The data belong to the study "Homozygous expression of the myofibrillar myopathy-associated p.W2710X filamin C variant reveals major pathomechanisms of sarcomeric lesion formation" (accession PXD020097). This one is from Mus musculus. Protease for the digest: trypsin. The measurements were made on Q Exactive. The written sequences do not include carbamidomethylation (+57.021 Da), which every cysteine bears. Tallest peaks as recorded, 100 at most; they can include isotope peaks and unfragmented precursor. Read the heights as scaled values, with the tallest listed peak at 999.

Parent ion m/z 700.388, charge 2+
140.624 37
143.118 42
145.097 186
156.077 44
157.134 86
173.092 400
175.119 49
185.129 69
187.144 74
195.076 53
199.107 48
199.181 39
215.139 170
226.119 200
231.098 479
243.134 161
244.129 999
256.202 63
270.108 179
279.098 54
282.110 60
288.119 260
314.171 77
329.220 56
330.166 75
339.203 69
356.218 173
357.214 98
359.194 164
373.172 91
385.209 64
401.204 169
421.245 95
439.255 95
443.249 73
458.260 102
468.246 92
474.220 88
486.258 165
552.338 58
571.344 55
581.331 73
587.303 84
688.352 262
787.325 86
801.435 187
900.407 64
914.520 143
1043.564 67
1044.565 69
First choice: TAAIEIITLDKPD
Certainty: 0.99
Other contenders: none close
Elemental formula: C62H106N14O22
Intensity explained: 75%
Backbone bonds with an ion: 10 of 12
Precursor neutral mass: 1398.761 Da
Peptide ends: one end was not made by the enzyme
Order not shown by the fragments: T1-A2, P12-D13
Peak identities: 244.129 (b3); 231.098 (y2); 173.092 (b2); 688.352 (y6); 226.119 (b3-H2O); 801.435 (y7); 145.097 (a2); 356.218 (internal-IEI); 215.139 (internal-IT); 486.258 (b5); 359.194 (y3); 243.134 (internal-IE); 914.520 (y8); 458.260 (a5); 357.214 (b4); 468.246 (b5-H2O); 474.220 (y4); 157.134 (internal-AI-CO); 587.303 (y5); 314.171 (internal-AIE); 330.166 (internal-TLD); 187.144 (internal-IT-CO); 443.249 (internal-ITLD); 581.331 (b6-H2O); 339.203 (b4-H2O); 185.129 (internal-AI); 1044.565 (y9 iso1); 1043.564 (y9); 385.209 (internal-AAIE); 329.220 (a4)